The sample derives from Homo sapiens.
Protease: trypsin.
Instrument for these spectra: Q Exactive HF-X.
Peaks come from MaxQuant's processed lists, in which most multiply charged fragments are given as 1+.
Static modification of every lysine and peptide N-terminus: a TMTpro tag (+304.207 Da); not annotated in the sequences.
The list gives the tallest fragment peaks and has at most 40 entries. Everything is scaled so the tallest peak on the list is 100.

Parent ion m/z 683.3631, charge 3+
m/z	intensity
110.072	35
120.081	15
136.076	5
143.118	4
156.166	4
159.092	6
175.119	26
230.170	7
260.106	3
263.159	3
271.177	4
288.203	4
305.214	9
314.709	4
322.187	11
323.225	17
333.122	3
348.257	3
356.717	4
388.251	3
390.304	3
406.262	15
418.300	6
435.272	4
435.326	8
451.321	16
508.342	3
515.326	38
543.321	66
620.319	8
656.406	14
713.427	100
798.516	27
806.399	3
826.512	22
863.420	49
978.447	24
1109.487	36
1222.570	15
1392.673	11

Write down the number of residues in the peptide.
Number of residues: 15.

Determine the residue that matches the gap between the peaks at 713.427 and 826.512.
Subtraction gives 113.085, which matches the residue mass of leucine or isoleucine (L/I) (113.084).

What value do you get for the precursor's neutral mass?
(m/z − 1.00728) × 3 = 2047.067 Da.

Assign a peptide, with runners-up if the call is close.
THLGLIMDGWNSMIR
Chance of being right: 0.99

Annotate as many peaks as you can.
b4 = 713.43, b2 = 543.32, y7 = 863.42, a2 = 515.33, y9 = 1109.49, immonium H = 110.07, a5 = 798.52, y1 = 175.12, y8 = 978.45, b5 = 826.51, y10 = 1222.57, b1 = 406.26, b3 = 656.41, y12 = 1392.67, intact tag = 305.21, y5 = 620.32, immonium W = 159.09, y2-NH3 = 271.18, y2 = 288.20, NSM internal = 333.12, y6 = 806.40, b2-H2O²⁺ = 263.16

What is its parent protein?
Phosphatidylinositol-3-phosphatase SAC1 (SACM1L, Q9NTJ5), residues 466 to 480.

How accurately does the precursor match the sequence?
The expected m/z is 683.3629, making the error +0.3 ppm.

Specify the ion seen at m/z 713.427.
The peak at m/z 713.427 is b4: the first 4 residues (THLG), charge 1+.